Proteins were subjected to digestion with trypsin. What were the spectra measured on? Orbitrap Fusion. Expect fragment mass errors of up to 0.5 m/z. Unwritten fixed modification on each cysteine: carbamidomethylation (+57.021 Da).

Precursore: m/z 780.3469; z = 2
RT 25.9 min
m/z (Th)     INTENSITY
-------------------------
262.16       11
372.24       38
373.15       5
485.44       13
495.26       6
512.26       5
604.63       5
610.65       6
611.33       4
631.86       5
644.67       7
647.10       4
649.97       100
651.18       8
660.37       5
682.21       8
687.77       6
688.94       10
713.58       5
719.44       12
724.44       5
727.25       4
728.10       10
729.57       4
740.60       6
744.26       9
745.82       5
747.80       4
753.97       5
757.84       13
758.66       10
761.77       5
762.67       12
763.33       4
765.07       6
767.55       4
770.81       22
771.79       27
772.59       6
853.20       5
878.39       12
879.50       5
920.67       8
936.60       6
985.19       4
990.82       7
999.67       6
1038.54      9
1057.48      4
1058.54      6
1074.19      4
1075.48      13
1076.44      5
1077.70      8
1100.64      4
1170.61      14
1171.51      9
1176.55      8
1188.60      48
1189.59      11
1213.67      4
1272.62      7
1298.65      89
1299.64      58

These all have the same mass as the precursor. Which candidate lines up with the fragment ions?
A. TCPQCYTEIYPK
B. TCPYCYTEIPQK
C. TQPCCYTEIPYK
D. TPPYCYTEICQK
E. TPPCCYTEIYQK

Candidate B. Number of matched b and y ions: 5 for A, 11 for B, 2 for C, 1 for D and 1 for E.

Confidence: almost certain, 99%
Ions assigned: 262.16 is b2+, 372.24 is y3+, 373.15 is y3+ iso1, 485.44 is y4+, 649.97 is y10++, 682.21 is b5+, 878.39 is y7+, 879.50 is y7+ iso1, 1038.54 is y8+, 1057.48 is b8-H2O+, 1075.48 is b8+, 1076.44 is b8+ iso1, 1170.61 is b9-H2O+, 1171.51 is b9-H2O+ iso1, 1188.60 is b9+, 1189.59 is b9+ iso1, 1298.65 is y10+, 1299.64 is y10+ iso1